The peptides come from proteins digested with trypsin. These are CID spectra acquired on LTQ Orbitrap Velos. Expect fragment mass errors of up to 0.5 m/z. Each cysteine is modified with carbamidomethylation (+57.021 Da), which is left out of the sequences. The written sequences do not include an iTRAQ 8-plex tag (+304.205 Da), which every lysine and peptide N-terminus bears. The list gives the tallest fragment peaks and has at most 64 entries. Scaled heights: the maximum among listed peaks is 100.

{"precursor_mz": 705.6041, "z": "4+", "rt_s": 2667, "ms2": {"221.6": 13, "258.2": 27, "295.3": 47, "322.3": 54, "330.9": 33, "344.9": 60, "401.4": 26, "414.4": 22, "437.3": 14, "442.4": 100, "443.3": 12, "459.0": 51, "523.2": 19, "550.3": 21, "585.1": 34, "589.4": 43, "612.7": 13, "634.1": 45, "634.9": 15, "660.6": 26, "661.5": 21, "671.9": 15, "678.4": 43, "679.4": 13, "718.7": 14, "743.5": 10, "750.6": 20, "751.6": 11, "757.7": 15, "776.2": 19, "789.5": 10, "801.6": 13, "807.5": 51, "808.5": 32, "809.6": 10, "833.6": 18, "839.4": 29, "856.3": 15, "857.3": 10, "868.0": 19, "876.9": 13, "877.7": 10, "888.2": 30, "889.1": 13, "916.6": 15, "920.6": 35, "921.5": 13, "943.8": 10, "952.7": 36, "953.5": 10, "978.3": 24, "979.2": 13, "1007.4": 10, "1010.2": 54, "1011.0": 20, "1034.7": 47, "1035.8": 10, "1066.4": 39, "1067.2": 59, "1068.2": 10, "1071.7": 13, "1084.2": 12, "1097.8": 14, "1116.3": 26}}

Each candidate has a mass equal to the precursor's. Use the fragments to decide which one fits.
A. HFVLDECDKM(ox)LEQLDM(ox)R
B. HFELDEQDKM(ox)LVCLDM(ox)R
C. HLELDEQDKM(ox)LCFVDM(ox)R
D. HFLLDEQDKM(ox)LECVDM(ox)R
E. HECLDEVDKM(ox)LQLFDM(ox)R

Option A. b and y ions matched: 33 for A, 14 for B, 7 for C, 9 for D and 7 for E.

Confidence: secure, 99%
Matched peaks:
295.3: b2(2+)
322.3: y2
344.9: b3(2+)
401.4: b4(2+)
414.4: a1
437.3: y3
442.4: b1
443.3: b1 isotope
459.0: b5(2+)
550.3: y4
585.1: b9(3+)
589.4: b2
634.1: b10(3+)
678.4: y5
679.4: y5 isotope
750.6: y9(2+)
801.6: b4
807.5: y6
808.5: y6 isotope
868.0: b9-H2O(2+)
888.2: y11(2+)
916.6: b5
920.6: y7
921.5: y7 isotope
952.7: y12(2+)
1007.4: b11(2+)
1010.2: y13(2+)
1066.4: y14(2+)
1071.7: b12(2+)
1116.3: y15(2+)